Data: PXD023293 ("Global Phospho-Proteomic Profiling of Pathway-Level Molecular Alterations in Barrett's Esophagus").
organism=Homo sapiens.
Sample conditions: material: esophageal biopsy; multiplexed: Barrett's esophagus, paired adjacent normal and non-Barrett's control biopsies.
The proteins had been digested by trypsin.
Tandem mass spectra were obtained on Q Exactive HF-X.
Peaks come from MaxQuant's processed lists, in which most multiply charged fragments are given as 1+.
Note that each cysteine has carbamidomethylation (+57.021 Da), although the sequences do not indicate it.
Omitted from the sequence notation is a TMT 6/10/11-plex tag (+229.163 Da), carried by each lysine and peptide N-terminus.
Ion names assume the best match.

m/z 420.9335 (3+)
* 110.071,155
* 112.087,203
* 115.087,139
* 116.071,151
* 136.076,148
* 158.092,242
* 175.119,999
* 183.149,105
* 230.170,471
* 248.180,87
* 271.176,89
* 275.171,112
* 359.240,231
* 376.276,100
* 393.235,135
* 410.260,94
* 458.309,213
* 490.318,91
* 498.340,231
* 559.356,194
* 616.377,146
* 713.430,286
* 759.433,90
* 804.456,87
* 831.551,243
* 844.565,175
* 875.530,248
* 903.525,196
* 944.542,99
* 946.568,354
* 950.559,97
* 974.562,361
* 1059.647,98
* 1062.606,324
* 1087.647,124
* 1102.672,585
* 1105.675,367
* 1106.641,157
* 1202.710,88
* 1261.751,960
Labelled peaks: {"imm R-NH3": 112.09, "y_1-NH3": 158.09, "y_1": 175.12, "intact tag": 230.17, "b_3": 831.55}
What it could be:
1. MLKPTGR [strong, 85%]
2. something unlisted [very weak, 15%]
Modified residues: only the fixed ones; Monoisotopic mass: 1259.7790 Da; Error: -0.2 ppm; Intensity explained: 23%; Bond coverage: 2 of 6; Source protein: Exosome complex exonuclease RRP44 (DIS3, Q9Y2L1); Measured neutral mass: 1259.779 Da; Order not fixed by the main ion series: M1-K3, P4-G6